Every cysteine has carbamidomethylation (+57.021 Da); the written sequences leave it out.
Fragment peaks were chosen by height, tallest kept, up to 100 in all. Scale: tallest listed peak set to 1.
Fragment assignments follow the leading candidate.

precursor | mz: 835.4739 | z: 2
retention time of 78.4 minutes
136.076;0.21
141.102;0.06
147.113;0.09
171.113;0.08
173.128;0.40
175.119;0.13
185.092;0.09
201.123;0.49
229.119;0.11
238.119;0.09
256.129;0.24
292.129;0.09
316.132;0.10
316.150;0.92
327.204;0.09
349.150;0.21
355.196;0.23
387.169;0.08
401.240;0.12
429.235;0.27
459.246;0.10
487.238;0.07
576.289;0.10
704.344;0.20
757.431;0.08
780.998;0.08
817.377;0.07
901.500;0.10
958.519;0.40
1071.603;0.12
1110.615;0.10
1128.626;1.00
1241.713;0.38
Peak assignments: [(147.11, "y1"), (171.11, "int(IG)"), (173.13, "a2"), (201.12, "b2"), (229.12, "int(ID)"), (238.12, "int(TGP-H2O)"), (256.13, "int(TGP)"), (316.15, "b3"), (401.24, "a4"), (429.24, "b4"), (901.50, "y8"), (958.52, "y9"), (1071.60, "y10"), (1110.62, "y11-H2O"), (1128.63, "y11"), (1241.71, "y12")]
Ranking:
* SIDIIGLGTGPELEKK - very strong, 99%
Calculated monoisotopic mass: 1668.9298 Da | Intensity explained: 71% | Backbone bonds with an ion: 8 of 15 | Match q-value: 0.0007 | From protein: Cytosol aminopeptidase domain-containing protein (KK1_024504, A0A151SFR0)

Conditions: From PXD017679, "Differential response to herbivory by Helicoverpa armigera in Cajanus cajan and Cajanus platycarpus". Sampled organism(s): Cajanus cajan. Conditions of this sample: material: leaf. For digestion, trypsin was used. MS/MS acquired on Q Exactive HF.